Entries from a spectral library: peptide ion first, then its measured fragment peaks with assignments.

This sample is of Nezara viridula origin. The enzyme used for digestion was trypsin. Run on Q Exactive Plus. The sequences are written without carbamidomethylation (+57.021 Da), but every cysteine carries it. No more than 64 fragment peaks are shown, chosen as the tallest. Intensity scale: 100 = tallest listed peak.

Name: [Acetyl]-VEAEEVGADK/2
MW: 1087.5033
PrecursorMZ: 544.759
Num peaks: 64
84.045 8 immonium E-18
84.081 9 immonium K-17
86.097 100
87.056 5
102.055 21 immonium E
110.072 5
114.092 22 a1
129.102 15 y1-18
130.087 6 y1-17
136.076 28
142.086 16 b1
147.113 11 y1
155.081 4
155.118 5
159.077 4
173.092 4
173.128 22
175.119 9
183.077 6
183.113 6
185.165 39
186.087 4
199.180 4
201.087 4
201.123 17
213.160 11
221.103 8
235.144 9
249.098 15
249.159 11
251.102 4
259.092 4
261.156 11
262.140 4 y2
270.145 5
271.128 13 b2
277.154 5
328.187 5
374.240 8
390.198 19 y4
421.739 6
444.737 8
489.266 8 y5
502.299 5
503.294 4
526.260 8
597.301 12
615.382 8
618.309 8 y6
712.412 5
729.441 7
730.428 4
747.350 10 y7
760.361 12
800.463 6
813.456 16
818.393 13 y8
825.371 4
842.472 19
875.388 35
887.500 16
889.484 4
947.434 6 y9
974.527 12
Match probability: 99%

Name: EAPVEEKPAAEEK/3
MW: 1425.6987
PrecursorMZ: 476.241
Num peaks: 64
102.055 7 a1
110.072 2
129.103 37 y1-18
130.087 7 y1-17
141.103 2 int AP-28
147.113 12 y1
155.082 28
169.098 3 int AP
169.134 50 int PV-28
173.092 25 a2
183.077 16 b2-18
197.129 19 int PV
201.087 8 b2
201.123 4 int VE-28
229.118 4 int VE
240.135 15 int PAA
258.145 13 y2-18
259.092 3 int EE
274.147 4
276.156 16 y2
280.129 10 b3-18
283.153 2
289.188 2
292.158 2
322.666 24 y6(2+)
326.171 11 int PVE
340.685 2
351.203 6
369.177 8 int PAAE
379.197 2 b4-18
386.714 3 y7(2+)
387.180 4
403.543 5
403.877 6
405.198 3 y3
409.547 100 y11(3+)
427.218 2
442.230 6 y8-18(2+)
451.234 5 y8(2+)
455.215 11 int PVEE
462.243 2
498.218 3 int PAAEE
506.751 39 y9-18(2+)
515.757 21 y9(2+)
540.766 3
547.274 10 y5
549.770 2
565.291 37 y10(2+)
583.308 6 int PVEEK
604.814 2 y11-18(2+)
608.306 2
613.818 39 y11(2+)
626.314 3 y6-18
644.325 52 y6
737.347 3
755.357 3
772.419 6 y7
854.421 2
884.402 2
901.463 7 y8
951.475 3 b9
1012.497 2 y9-18
1030.508 11 y9
1129.576 2 y10
Match probability: 99%

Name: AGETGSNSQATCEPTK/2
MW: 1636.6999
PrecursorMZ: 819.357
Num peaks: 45
129.066 18 b2
147.113 15 y1
159.076 5 int TG
185.092 4
187.072 8 int GE
199.109 4 int PT
213.087 5 int ET-18
231.098 14 int ET
248.160 8 y2
258.109 33 b3
270.108 7 int GET-18
288.119 18 int GET
345.214 100 y3
359.155 32 b4
384.152 4
398.167 6 b5-18
416.175 5 b5
456.244 8 y4-18
467.187 5
474.257 19 y4
485.199 15 b6-18
599.244 7 b7-18
634.288 37 y5
681.805 6 y13-18(2+)
682.299 20 y13-17(2+)
682.791 5
686.273 6 b8-18
690.811 19 y13(2+)
735.337 64 y6
774.835 6 y15-18(2+)
788.355 5 y7-18
801.845 18
806.373 90 y7
810.352 18 precursor-18(2+)
917.407 15 y8-17
934.435 34 y8
935.426 7
986.409 5 b11-18
1021.464 82 y9
1118.479 7 y10-17
1135.511 50 y10
1222.540 37 y11
1262.525 5 y12-17
1279.566 75 y12
1380.603 21 y13
Match probability: 99%

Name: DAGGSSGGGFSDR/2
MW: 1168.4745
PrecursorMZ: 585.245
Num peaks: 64
88.040 9 a1
115.051 5 int GG
126.055 3
129.066 3 int AG
141.066 8
145.061 9 int GS
157.061 7 int SS-18
159.077 77 a2
175.072 3 int SS
175.119 33 y1
184.072 5 int GGS-18
187.072 60 b2
196.072 5
199.072 7
202.082 15 int GGS
214.082 21
226.083 10 b3-18
229.081 3
244.093 27 b3
253.092 5
255.109 3
256.093 6
271.102 12
273.120 7 y2-17
283.104 7 b4-18
286.103 3
290.147 7 y2
301.114 25 b4
325.112 4
342.140 6
343.126 7
352.127 3
360.151 6 y3-17
370.135 9 b5-18
377.177 20 y3
382.669 8 y8-18(2+)
388.148 13 b5
391.676 6 y8(2+)
401.215 5
417.180 12
426.186 10 y9-18(2+)
439.158 3
454.699 5 y10-18(2+)
457.171 3 b6-18
474.206 11
483.208 22 y11-18(2+)
492.213 6 y11(2+)
524.245 11 y4
532.725 6
576.245 5 precursor-18(2+)
581.268 21 y5
638.289 48 y6
678.306 5
695.311 100 y7
763.455 8
764.329 7 y8-18
782.343 100 y8
833.345 6
851.366 5 y9-18
869.374 47 y9
926.395 26 y10
965.410 8 y11-18
983.420 50 y11
1064.438 5
Match probability: 99%

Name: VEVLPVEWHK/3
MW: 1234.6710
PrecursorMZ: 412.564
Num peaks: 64
86.097 71 immonium L/I
89.060 14
102.055 21 immonium E
110.071 18 immonium H
120.081 20
129.102 12 y1-18
130.086 7 y1-17
133.086 9
135.080 3
136.076 2
143.117 3
147.113 12 y1
155.070 3
156.077 2
169.133 25 int PV-28
173.129 2
175.119 3
177.112 3
183.113 12
183.149 3
185.165 37 int VL-28
197.128 12 int PV
199.095 2
199.977 2
201.123 100 a2
211.108 9 b2-18
213.159 15 int VL
229.118 92 b2
266.160 13 y2-18
278.007 2
284.171 32 y2
291.145 3 y4-18(2+)
324.145 12 int WH
324.188 2 int EVL-18
326.170 14 int PVE
328.186 24 b3
334.165 2
342.203 2 int EVL
389.206 15 y6-18(2+)
398.210 100 y6(2+)
398.263 3
425.240 4
435.174 3 int EWH-18
441.269 15 b4
453.189 10 int EWH
454.750 16 y7(2+)
470.251 21 y3
512.251 5 int PVEW
522.296 2
538.322 4 b5
554.812 2
559.803 4 y9-18(2+)
581.279 15 y4-18
599.292 33 y4
621.310 2
649.306 16 int PVEWH
667.319 9
680.348 3 y5-18
698.357 22 y5
726.394 6
777.403 9 y6-18
795.413 100 y6
895.459 2
908.497 10 y7
Match probability: 99%